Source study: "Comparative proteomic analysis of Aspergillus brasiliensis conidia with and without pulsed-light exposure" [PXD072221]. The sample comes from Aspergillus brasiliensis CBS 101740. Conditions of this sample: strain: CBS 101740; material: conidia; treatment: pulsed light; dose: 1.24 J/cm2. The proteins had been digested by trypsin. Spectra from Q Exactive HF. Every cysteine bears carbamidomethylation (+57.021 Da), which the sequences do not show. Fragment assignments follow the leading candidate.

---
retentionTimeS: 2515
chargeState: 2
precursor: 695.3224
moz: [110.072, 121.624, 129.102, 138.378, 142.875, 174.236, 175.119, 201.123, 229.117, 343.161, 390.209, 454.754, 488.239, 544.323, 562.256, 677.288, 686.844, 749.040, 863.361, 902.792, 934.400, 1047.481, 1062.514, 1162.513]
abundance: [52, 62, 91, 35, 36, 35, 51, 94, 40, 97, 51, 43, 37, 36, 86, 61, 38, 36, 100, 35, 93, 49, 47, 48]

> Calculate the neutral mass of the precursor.
M = (m/z − 1.00728) × 2 = 1388.630 Da.

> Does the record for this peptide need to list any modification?
None.

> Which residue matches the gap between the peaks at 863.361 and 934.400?
Spacing 71.039 -> alanine (A), residue mass 71.037.

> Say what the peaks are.
y1 175.119
int DL-CO 201.123
int DL 229.117
b3 343.161
y3 390.209
y5 562.256
y6 677.288
y7 863.361
y8 934.400
y9 1047.481
y10 1162.513

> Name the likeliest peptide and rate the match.
INDLAWDGDSQR, almost certain

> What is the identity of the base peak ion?
m/z 863.361 is assigned as y7, that is, the last 7 residues (WDGDSQR), charge 1+.

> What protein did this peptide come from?
Integral membrane bound transporter domain-containing protein (ASPBRDRAFT_117004, A0A1L9UUZ8), residues 79 to 90.

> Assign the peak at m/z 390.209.
That's y3 at m/z 390.209, in other words the last 3 residues (SQR), charge 1+.

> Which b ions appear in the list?
b3.